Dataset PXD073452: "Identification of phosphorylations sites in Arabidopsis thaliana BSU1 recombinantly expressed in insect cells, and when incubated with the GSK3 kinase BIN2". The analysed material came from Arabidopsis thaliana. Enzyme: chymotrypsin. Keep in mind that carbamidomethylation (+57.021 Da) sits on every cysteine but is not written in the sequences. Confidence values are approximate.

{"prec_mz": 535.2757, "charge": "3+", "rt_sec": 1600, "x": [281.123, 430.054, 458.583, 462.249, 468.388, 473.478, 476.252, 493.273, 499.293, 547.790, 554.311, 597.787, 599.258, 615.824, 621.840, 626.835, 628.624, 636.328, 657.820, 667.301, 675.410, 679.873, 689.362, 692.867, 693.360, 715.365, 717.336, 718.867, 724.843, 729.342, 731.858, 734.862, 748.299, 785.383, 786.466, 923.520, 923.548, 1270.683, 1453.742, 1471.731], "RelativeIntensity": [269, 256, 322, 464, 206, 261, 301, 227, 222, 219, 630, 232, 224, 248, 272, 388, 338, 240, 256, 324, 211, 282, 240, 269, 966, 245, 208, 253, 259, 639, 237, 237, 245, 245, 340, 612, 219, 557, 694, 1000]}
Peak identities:
ion	m/z
b11^2	554.311
b12-H2O^2	626.835
y12-H2O^2	657.820
b13^2	692.867
b8	786.466
b9	923.520
b12	1270.683
b14-H2O	1453.742
b14	1471.731
Proposed peptide: ISASKSIVHPSYNSN (prob. 0.70)
Neutral mass: 1602.805 Da